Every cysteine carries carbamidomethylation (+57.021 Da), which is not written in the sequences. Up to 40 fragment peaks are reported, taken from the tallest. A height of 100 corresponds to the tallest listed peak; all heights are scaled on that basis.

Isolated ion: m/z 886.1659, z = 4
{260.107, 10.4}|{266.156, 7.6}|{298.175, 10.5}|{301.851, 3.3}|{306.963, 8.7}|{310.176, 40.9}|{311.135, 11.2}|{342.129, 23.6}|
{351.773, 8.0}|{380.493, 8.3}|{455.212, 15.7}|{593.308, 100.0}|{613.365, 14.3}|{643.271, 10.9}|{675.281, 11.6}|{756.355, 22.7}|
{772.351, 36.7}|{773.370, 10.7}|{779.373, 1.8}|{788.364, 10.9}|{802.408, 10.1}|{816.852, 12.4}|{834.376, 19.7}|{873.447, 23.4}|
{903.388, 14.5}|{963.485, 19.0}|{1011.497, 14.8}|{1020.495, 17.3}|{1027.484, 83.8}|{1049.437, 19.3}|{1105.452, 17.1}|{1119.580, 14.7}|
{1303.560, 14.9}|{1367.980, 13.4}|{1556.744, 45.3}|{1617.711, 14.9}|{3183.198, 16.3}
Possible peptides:
1. DPEIMGIM[+15.9949]SDPVMQAILQQAQSDPAALSEHM[+15.9949]R | 80%
2. DPEIM[+15.9949]GIMSDPVMQAILQQAQSDPAALSEHM[+15.9949]R | 5%
Organism: Sordaria macrospora
Neutral mass: 3540.634 Da
Explained peaks, assuming the first:
b3: 342.129
b4: 455.212
b6: 643.271
y5: 675.281
b7: 756.355
y6: 788.364
y15-NH3++: 834.376
b8: 903.388
y9: 1027.484
b10: 1105.452

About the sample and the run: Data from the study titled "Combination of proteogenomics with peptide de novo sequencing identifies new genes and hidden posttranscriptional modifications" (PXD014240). In terms of species, the sample is from Sordaria macrospora. Recorded for this sample: strain: R19027 (wild type); genotype: wild type; genome: PRJNA391581; material: mycelium; time: 7 days; medium: BMM liquid medium; method: trypsin digestion, pH 8. The protease used was trypsin.